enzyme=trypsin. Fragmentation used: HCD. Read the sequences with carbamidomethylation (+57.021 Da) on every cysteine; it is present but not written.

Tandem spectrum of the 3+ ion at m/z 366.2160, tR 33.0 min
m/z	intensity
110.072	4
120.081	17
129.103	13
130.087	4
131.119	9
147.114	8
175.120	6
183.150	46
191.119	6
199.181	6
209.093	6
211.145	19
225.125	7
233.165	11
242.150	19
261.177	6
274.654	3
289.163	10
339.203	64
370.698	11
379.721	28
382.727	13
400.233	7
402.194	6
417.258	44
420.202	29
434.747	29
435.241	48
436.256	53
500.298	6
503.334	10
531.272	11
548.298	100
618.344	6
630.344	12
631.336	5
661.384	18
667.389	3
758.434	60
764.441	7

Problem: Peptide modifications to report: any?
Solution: No, nothing to report.

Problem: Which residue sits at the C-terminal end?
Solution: That is lysine (K).

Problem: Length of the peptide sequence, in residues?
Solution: 9 residues in total.

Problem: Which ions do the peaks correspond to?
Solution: 147.114 = y1, 417.258 = y3, 548.298 = y4, 274.654 = y4++, 661.384 = y5, 758.434 = y6, 379.721 = y6++, 500.298 = y8++, 211.145 = b2, 339.203 = b3, 436.256 = b4, 129.103 = y1-H2O, 130.087 = y1-NH3, 400.233 = y3-NH3, 531.272 = y4-NH3, 435.241 = y7-NH3++, 183.150 = a2, 242.150 = int LQ, 402.194 = int MNR

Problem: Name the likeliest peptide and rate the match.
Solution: PLQPLMNRK - very strong